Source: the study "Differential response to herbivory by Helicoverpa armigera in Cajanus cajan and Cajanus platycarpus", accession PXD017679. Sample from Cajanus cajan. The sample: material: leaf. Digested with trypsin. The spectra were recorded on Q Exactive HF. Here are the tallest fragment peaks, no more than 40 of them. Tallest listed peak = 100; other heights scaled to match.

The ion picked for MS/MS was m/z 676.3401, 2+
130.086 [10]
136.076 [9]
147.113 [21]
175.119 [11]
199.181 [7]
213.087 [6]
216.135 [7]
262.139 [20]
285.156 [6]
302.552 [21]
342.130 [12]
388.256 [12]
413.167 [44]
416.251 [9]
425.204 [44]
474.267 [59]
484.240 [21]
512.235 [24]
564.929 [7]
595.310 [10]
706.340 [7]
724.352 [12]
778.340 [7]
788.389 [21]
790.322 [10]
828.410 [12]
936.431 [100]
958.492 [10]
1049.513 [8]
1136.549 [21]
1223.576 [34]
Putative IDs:
* KSSLPDEAVYDK (0.99)
Monoisotopic mass: 1350.6667 Da | Error: -0.8 ppm | Matched intensity: 71% | Protein match: Serine hydroxymethyltransferase (KK1_036495, A0A151RHY4) | Position in protein: 30-41 | Taxon: Cajanus cajan
Annotated peaks: 147.113 is y1, 262.139 is y2, 425.204 is y3, 595.310 is y5, 724.352 is y6, 936.431 is y8, 1049.513 is y9, 1136.549 is y10, 1223.576 is y11, 216.135 is b2, 416.251 is b4, 828.410 is b8, 130.086 is y1-17, 706.340 is y6-18, 285.156 is b3-18, 388.256 is a4, 213.087 is int PD, 342.130 is int PDE, 413.167 is int PDEA, 512.235 is int PDEAV, 136.076 is imm. Y